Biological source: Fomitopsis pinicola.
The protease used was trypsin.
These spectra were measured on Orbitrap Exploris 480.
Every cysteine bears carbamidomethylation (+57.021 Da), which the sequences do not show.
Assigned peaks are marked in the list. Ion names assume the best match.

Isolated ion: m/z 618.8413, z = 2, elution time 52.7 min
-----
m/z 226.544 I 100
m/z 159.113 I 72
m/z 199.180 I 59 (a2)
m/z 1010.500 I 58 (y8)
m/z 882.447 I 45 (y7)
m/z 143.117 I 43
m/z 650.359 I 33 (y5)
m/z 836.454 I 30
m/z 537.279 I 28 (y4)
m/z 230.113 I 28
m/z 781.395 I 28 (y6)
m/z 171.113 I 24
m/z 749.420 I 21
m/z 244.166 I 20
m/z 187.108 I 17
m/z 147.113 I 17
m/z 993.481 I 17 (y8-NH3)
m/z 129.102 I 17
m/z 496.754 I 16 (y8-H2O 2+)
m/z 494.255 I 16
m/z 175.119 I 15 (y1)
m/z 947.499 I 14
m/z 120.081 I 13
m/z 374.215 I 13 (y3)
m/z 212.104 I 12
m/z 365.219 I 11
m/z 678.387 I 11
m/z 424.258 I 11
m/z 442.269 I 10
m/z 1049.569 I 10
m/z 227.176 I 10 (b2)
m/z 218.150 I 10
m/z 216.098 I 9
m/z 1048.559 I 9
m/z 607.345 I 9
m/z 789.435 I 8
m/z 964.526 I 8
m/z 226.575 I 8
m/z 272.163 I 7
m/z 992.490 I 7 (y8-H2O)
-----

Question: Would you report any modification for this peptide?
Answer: Nope.

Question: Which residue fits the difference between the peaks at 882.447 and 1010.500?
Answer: gap=128.053; residue=glutamine (Q); residue mass=128.059

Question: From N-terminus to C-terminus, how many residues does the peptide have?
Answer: Length: 10 residues.

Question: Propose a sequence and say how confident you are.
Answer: LIQTMLYAQR
Confidence in the match: confident

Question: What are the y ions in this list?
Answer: y1, y3, y4, y5, y6, y7 and y8.

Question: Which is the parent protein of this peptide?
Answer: Proteasome subunit beta (DAEQUDRAFT_726549, A0A165QJT9, Daedalea quercina), residues 103 to 112; number of other genes with the same peptide: 1.

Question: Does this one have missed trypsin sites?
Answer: There are none.